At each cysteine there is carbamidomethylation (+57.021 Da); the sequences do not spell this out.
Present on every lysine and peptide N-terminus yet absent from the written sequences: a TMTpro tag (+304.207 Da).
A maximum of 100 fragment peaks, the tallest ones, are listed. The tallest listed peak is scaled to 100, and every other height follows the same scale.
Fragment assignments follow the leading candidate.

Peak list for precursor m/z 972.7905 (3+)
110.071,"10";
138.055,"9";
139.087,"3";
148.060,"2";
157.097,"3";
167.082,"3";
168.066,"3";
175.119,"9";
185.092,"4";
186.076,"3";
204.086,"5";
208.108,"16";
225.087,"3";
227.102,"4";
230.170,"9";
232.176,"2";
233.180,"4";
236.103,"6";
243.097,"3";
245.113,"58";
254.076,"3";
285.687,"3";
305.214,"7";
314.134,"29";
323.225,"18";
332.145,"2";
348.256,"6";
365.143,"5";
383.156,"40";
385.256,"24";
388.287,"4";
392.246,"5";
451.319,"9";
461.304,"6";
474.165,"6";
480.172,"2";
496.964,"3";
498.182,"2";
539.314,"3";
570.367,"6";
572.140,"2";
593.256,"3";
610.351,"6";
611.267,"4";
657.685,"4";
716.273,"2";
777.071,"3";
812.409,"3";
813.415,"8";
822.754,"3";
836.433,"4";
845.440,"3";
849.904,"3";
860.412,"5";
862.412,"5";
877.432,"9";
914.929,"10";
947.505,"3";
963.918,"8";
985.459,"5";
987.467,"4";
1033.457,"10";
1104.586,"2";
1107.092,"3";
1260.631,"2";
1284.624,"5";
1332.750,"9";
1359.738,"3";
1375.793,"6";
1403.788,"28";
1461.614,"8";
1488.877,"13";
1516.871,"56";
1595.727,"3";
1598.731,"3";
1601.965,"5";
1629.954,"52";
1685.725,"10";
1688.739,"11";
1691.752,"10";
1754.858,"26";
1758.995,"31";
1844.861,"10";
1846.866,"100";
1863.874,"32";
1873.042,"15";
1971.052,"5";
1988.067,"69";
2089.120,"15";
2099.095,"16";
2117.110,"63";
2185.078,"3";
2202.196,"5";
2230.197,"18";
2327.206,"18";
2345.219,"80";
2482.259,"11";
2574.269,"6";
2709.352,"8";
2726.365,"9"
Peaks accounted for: [(110.071, "imm H"), (148.060, "y1+"), (227.102, "y2-H2O+"), (245.113, "y2+"), (305.214, "cleaved tag"), (314.134, "y3-H3PO4+"), (474.165, "y4-H3PO4+"), (572.140, "y4+"), (1107.092, "b14-NH3++"), (1332.750, "b6+"), (1375.793, "a7+"), (1403.788, "b7+"), (1488.877, "a8+"), (1516.871, "b8+"), (1601.965, "a9+"), (1629.954, "b9+"), (1758.995, "b10+"), (1873.042, "b11+"), (1971.052, "b12-NH3+"), (1988.067, "b12+"), (2089.120, "a13+"), (2099.095, "b13-H2O+"), (2117.110, "b13+"), (2202.196, "a14+"), (2230.197, "b14+"), (2327.206, "b15-H2O+"), (2345.219, "b15+"), (2574.269, "b17-H3PO4+")]
ID: HKQNSEALIENDELDCS[+79.9663]PE - 99%
Theoretical neutral mass: 2915.3505 Da | Share of listed intensity explained: 52% | Bond coverage: 12 of 18 | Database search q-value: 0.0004 | From protein: Solute carrier family 7, member 14 (Slc7a14, D3ZSU3) | Location: 753-771 | Protein's organism: Rattus norvegicus

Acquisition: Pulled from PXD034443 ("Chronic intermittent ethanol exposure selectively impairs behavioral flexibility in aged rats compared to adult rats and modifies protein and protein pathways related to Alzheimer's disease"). The sample was prepared from Rattus norvegicus. Sample details: material: hippocampus; time: aged (70 weeks old at start); extract: phosphopeptide enrichment; tmt mix: ethanol gavage and water gavage rats; fraction: 4. The digestion used trypsin. Spectra from Q Exactive HF.